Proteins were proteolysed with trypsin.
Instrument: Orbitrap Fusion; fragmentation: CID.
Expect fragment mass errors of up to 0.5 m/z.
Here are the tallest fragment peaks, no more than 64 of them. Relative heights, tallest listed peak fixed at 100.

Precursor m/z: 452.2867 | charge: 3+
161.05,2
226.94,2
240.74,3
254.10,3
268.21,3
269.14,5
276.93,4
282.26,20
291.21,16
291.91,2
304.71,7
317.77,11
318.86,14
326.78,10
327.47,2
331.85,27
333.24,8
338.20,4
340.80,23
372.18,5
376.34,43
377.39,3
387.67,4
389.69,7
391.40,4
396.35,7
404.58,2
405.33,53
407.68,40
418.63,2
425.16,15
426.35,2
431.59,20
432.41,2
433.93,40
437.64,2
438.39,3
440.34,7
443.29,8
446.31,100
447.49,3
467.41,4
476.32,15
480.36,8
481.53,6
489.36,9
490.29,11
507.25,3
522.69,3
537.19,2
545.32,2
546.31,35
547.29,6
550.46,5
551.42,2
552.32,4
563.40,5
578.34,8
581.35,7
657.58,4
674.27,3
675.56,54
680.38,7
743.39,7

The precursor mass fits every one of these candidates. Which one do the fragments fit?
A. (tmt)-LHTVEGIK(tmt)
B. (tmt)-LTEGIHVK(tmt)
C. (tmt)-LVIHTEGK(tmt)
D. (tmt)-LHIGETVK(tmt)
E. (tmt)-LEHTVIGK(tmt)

Answer: A
Matches among the b and y ions: 17 for A, 6 for B, 4 for C, 7 for D and 6 for E.

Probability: 99%
Peaks accounted for:
- y1+, 376.34
- y2+, 489.36
- y3+, 546.31
- y4+, 675.56
- y6++, 438.39
- b2+, 480.36
- b3+, 581.35
- b3++, 291.21
- b4+, 680.38
- b4++, 340.80
- b5++, 405.33
- b6++, 433.93
- b7++, 490.29
- b3-H2O+, 563.40
- b4-H2O++, 331.85
- prec-H2O+++, 446.31
- y1+ 13C, 377.39
- y3+ 13C, 547.29